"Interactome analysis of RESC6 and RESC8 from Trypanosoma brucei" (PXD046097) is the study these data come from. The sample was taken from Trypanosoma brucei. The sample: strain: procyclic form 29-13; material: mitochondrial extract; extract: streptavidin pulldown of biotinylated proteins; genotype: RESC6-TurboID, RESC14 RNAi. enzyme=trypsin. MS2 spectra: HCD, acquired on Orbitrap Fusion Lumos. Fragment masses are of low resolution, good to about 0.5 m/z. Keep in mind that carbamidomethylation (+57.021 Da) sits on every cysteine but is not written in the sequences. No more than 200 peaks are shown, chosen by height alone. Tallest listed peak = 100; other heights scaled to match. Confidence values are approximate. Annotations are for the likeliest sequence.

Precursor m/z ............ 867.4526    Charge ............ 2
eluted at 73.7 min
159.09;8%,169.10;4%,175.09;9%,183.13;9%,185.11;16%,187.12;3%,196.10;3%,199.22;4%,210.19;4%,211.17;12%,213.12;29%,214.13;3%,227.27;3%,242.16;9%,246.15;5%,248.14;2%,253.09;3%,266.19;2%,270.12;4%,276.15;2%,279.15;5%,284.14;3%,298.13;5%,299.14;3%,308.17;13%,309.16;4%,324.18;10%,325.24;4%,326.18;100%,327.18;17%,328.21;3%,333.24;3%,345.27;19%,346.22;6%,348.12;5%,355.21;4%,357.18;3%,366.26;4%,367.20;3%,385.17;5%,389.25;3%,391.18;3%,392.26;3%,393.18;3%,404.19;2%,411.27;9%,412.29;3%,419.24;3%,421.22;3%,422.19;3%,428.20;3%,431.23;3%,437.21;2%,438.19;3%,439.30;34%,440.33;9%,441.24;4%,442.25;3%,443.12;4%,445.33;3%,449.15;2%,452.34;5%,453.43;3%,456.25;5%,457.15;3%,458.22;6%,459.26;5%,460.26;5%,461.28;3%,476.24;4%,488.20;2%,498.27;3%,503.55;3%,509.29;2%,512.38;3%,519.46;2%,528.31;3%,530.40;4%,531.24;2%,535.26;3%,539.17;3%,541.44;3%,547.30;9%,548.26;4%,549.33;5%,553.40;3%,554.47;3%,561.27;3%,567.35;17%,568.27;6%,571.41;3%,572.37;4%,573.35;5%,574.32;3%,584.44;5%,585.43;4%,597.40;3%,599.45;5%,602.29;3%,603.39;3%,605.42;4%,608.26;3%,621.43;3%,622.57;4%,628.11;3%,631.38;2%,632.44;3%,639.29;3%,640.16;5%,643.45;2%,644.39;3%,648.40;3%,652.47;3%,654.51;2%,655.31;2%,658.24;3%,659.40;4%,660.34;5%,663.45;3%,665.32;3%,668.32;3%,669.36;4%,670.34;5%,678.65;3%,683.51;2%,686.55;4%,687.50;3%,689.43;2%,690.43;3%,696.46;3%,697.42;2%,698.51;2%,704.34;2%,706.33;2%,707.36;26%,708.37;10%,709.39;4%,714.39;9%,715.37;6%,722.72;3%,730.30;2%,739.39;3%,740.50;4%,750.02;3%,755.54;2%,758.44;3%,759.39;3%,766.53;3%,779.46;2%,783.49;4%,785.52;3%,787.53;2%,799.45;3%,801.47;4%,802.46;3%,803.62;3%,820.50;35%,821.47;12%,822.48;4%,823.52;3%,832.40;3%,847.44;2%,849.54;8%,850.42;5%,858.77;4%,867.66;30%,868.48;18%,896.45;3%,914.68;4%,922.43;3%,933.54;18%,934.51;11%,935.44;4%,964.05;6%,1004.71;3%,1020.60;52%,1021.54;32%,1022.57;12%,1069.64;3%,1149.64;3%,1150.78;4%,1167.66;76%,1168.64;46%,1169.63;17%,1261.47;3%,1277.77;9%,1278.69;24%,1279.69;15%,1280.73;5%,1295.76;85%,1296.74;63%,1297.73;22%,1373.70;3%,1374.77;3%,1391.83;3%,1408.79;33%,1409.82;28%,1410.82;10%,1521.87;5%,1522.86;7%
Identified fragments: y1 at 175.09 | a2 at 185.11 | b2 at 213.12 | y2 at 246.15 | b3-H2O at 308.17 | b3 at 326.18 | y3 at 345.27 | a4 at 411.27 | b4 at 439.30 | b4 isotope at 440.33 | y4 at 460.26 | y5 at 547.30 | y5 isotope at 548.26 | b5-H2O at 549.33 | b5 at 567.35 | b5 isotope at 568.27 | b6-H2O at 696.46 | y6 at 707.36 | y6 isotope at 708.37 | b6 at 714.39 | b7-H2O at 783.49 | b7 at 801.47 | y7 at 820.50 | y7 isotope at 821.47 | y8 at 933.54 | y8 isotope at 934.51 | y9 at 1020.60 | y9 isotope at 1021.54 | y10-H2O at 1149.64 | y10 at 1167.66 | y10 isotope at 1168.64 | y11-H2O at 1277.77 | y11-NH3 at 1278.69 | y11-NH3 isotope at 1279.69 | y11 at 1295.76 | y11 isotope at 1296.74 | y12 at 1408.79 | y12 isotope at 1409.82 | y13 at 1521.87
What it could be:
1. DPLLQFSLLCSDVAR	99%
Mass error: +5.1 ppm | Matched intensity: 57% | Cleavages seen: 13 of 14 | Source protein: Prokaryotic-type class I peptide chain release factors domain-containing protein (Tb10.70.7440, Q38CG3) | Protein's organism: Trypanosoma brucei | Neutral mass: 1732.891 Da | Residues the ladder does not order: D1-P2